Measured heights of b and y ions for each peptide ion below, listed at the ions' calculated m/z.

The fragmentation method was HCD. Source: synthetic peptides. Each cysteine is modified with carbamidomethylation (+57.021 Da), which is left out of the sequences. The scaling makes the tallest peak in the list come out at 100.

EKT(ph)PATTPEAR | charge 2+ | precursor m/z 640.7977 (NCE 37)
175.119	17	y1
246.156	70	y2
258.145	100	b2
421.722	2	y8++
472.251	97	y4
512.229	17	y9++
573.299	79	y5
674.347	5	y6
745.384	6	y7
842.437	30	y8
1023.451	10	y9

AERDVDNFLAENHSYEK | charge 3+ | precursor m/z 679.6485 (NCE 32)
147.113	18	y1
201.087	5	b2
276.155	5	y2
332.158	3	y5++
357.188	1	b3
389.180	7	y6++
400.680	15	b7++
439.219	6	y3
453.701	6	y7++
472.215	5	b4
474.215	19	b8++
489.220	19	y8++
526.251	17	y4
530.757	4	b9++
545.762	12	y9++
571.283	6	b5
619.296	3	y10++
663.310	13	y5
676.318	3	y11++
686.310	33	b6
733.831	3	y12++
756.347	5	b13++
777.353	24	y6
799.863	9	b14++
800.353	100	b7
881.395	4	b15++
906.395	31	y7
945.916	12	b16++
947.422	87	b8
977.432	90	y8
1060.506	12	b9
1090.516	26	y9
1131.543	6	b10
1260.585	5	b11
1374.628	5	b12

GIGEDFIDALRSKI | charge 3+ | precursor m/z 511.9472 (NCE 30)
132.102	4	y1
171.113	18	b2
228.134	4	b3
260.197	1	y2
344.229	3	y6++
347.229	3	y3
357.177	1	b4
401.743	3	y7++
458.285	7	y8++
503.330	6	y4
531.819	13	y9++
589.332	22	y10++
616.414	6	y5
653.854	7	y11++
682.364	100	y12++
687.451	14	y6
802.478	43	y7
915.562	17	y8
1062.631	4	y9
1177.658	3	y10

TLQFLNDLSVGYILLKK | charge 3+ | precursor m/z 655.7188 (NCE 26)
147.113	3	y1
215.139	45	b2
275.208	4	y2
343.198	15	b3
388.292	3	y3
417.776	2	y7++
467.310	3	y8++
490.266	4	b4
501.376	3	y4
510.826	4	y9++
567.368	4	y10++
603.350	2	b5
614.460	2	y5
624.882	6	y11++
681.903	24	y12++
738.445	30	y13++
777.523	3	y6
811.979	76	y14++
832.420	3	b7
834.545	14	y7
876.009	100	y15++
932.551	2	y16++
933.613	5	y8
1020.645	10	y9
1133.729	3	y10
1248.756	1	y11
1362.799	2	y12

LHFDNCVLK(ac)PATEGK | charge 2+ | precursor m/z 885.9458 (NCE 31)
204.134	3	y2
251.150	20	b2
398.219	8	b3
434.225	3	y4
602.314	43	y6
772.420	12	y7
829.404	8	y14++
885.504	100	y8
999.472	4	b8
1169.577	8	b9
1373.673	3	y12
1520.741	8	y13

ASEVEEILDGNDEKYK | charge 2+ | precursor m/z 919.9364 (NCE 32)
147.113	16	y1
159.076	16	b2
288.119	56	b3
310.176	29	y2
387.187	25	b4
438.271	19	y3
516.230	17	b5
567.314	27	y4
645.273	35	b6
682.341	13	y5
758.357	11	b7
776.380	7	y13++
796.384	9	y6
853.405	77	y7
968.432	68	y8
1081.516	100	y9
1194.600	42	y10
1323.643	37	y11
1452.685	36	y12

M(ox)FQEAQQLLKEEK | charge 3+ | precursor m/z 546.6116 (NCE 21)
147.113	12	y1
276.155	12	y2
295.111	24	b2
543.811	35	y9++
608.333	53	y10++
672.362	100	y11++
681.840	18	b11++
745.896	29	y12++

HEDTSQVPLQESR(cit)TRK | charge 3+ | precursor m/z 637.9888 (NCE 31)
147.113	4	y1
267.109	21	b2
303.214	9	y2
349.641	8	b6++
382.136	2	b3
389.214	2	y6++
399.175	7	b7++
404.262	14	y3
447.701	12	b8++
453.244	8	y7++
483.183	11	b4
558.312	67	y9++
561.347	3	y4
570.215	11	b5
607.846	3	y10++
648.379	19	y5
676.310	3	b12++
698.274	91	b6
777.421	27	y6
797.342	100	b7
823.429	10	y14++
887.950	8	y15++
905.480	36	y7
1007.479	4	b9
1018.564	14	y8
1115.617	64	y9

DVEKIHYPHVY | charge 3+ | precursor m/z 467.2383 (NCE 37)
182.081	100	y1
215.103	46	b2
281.150	40	y2
344.145	10	b3
361.695	9	b6++
408.195	12	y6++
418.208	56	y3
443.227	5	b7++
464.737	6	y7++
472.240	7	b4
515.261	87	y4
528.785	6	y8++
560.283	11	b9++
585.324	16	b5
593.306	8	y9++
678.325	19	y5
722.383	24	b6
815.383	15	y6
885.446	18	b7
928.468	6	y7

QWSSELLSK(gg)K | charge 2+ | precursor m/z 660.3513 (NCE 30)
147.113	15	y1
315.145	20	b2
389.251	24	y2
402.177	6	b3
459.766	3	y7++
476.283	73	y3
503.282	11	y8++
589.367	70	y4
596.322	4	y9++
702.451	56	y5
831.493	27	y6
918.525	42	y7
1005.557	100	y8
1173.590	4	b9
1191.637	8	y9

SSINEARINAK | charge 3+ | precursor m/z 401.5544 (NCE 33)
147.113	100	y1
175.071	32	b2
218.150	21	y2
332.193	11	y3
336.711	20	y6++
401.233	25	y7++
445.277	5	y4
458.254	97	y8++
514.796	37	y9++
558.312	16	y10++
601.378	9	y5
672.415	49	y6
801.458	40	y7
915.501	88	y8

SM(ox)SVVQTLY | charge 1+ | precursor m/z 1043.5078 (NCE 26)
182.081	8	y1
235.075	30	b2
295.165	10	y2
322.107	23	b3
396.213	18	y3
421.175	97	b4
520.244	92	b5
524.271	75	y4
623.340	29	y5
648.302	68	b6
749.350	100	b7
862.434	99	b8

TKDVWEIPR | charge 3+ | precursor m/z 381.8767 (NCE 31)
136.589	6	y2++
175.119	41	y1
230.150	10	b2
272.172	100	y2
315.666	3	b5++
345.177	15	b3
380.187	2	b6++
385.256	49	y3
444.245	13	b4
514.298	64	y4
630.325	7	b5
700.378	4	y5
759.367	7	b6